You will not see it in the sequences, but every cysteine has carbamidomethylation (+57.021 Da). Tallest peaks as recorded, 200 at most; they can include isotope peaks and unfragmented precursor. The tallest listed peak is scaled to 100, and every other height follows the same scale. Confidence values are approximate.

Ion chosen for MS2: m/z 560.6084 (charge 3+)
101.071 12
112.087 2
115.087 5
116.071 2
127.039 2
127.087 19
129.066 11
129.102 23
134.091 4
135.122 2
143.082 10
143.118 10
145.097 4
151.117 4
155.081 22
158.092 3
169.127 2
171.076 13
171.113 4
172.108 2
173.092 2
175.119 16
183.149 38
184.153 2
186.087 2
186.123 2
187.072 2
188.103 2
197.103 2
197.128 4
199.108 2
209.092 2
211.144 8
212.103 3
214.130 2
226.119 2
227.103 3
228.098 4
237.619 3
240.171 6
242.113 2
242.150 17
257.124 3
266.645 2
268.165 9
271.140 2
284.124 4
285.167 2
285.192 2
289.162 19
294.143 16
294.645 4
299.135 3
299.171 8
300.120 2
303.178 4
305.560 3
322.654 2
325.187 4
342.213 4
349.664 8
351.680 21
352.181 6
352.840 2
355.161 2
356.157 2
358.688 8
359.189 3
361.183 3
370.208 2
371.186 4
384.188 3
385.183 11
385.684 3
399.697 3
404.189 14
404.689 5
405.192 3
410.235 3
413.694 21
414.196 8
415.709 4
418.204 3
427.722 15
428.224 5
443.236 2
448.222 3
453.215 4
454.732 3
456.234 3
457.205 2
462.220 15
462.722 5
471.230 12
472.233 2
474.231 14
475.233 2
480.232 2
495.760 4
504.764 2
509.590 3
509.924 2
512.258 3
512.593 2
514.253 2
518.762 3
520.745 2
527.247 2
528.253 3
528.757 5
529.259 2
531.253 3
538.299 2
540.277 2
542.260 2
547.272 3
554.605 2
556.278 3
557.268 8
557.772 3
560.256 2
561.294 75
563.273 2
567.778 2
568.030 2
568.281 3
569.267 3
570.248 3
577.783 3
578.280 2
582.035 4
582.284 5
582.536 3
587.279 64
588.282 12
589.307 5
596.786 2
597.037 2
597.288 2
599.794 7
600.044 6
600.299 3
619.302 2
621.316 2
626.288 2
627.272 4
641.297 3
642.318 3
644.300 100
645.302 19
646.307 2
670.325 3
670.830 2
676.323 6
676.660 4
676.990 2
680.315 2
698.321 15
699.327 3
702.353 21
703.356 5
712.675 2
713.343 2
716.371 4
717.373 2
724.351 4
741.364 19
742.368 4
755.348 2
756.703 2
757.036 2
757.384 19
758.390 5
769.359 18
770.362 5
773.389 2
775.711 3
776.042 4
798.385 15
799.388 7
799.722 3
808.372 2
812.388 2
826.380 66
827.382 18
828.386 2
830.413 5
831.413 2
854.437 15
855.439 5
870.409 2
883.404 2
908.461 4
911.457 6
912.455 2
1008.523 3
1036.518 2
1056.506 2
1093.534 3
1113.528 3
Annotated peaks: 101.071: a(2); 112.087: immonium R-NH3; 127.087: internal GP-CO; 129.066: b(2); 143.082: internal P[Oxidation]G-CO; 143.118: internal IG-CO; 155.081: internal GP; 158.092: y(1)-NH3; 171.076: internal P[Oxidation]G; 171.113: internal IG; 175.119: y(1); 183.149: internal PI-CO; 184.153: internal PI-CO M+1; 186.087: internal GGA; 187.072: internal GE; 199.108: internal P[Oxidation]P[Oxidation]-CO; 211.144: internal PI; 214.130: internal RG; 226.119: internal AGP; 227.103: internal P[Oxidation]P[Oxidation]; 228.098: internal P[Oxidation]GG; 237.619: y(4)^2; 268.165: internal GPI; 284.124: internal GP[Oxidation]P[Oxidation]; 285.167: b(3); 294.143: y(5)^2; 294.645: y(5)^2 M+1; 299.135: internal P[Oxidation]GGA; 300.120: internal GEP[Oxidation]; 322.654: y(6)^2; 325.187: internal GPIG; 349.664: b(8)^2; 356.157: internal P[Oxidation]GGAG; 361.183: y(3); 385.183: b(9)^2; 385.684: b(9)^2 M+1; 413.694: b(10)^2; 414.196: b(10)^2 M+1; 427.722: y(8)^2; 428.224: y(8)^2 M+1; 443.236: a(5); 456.234: y(9)^2; 457.205: y(4)-NH3; 462.220: b(11)^2; 462.722: b(11)^2 M+1; 471.230: b(5); 472.233: b(5) M+1; 474.231: y(4); 475.233: y(4) M+1; 518.762: b(12)^2; 547.272: b(13)^2; 554.605: p-H2O^3; 569.267: y(5)-H2O; 570.248: y(5)-NH3; 587.279: y(5); 588.282: y(5) M+1; 596.786: y(13)-NH3^2; 597.288: y(13)-NH3^2 M+1; 626.288: y(6)-H2O; 627.272: y(6)-NH3; 641.297: b(7); 644.300: y(6); 645.302: y(6) M+1; 646.307: y(6) M+2; 670.325: a(8); 680.315: b(8)-H2O; 698.321: b(8); 699.327: b(8) M+1; 741.364: a(9); 742.368: a(9) M+1; 757.384: y(7); 758.390: y(7) M+1; 769.359: b(9); 770.362: b(9) M+1; 798.385: a(10); 799.388: a(10) M+1; 808.372: b(10)-H2O; 826.380: b(10); 827.382: b(10) M+1; 828.386: b(10) M+2; 854.437: y(8); 855.439: y(8) M+1; 911.457: y(9); 912.455: y(9) M+1; 1008.523: a(12); 1036.518: b(12); 1093.534: b(13)
Likeliest peptide: GARGEP[Oxidation]GGAGPIGP[Oxidation]P[Oxidation]GER
Estimated probability: 65%
Precursor neutral mass: 1678.803 Da

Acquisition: The specimen is from Mus musculus. Experimental condition: treatment: pulsed SILAC heavy lysine diet. Digestion protease: trypsin. Frag. method: HCD.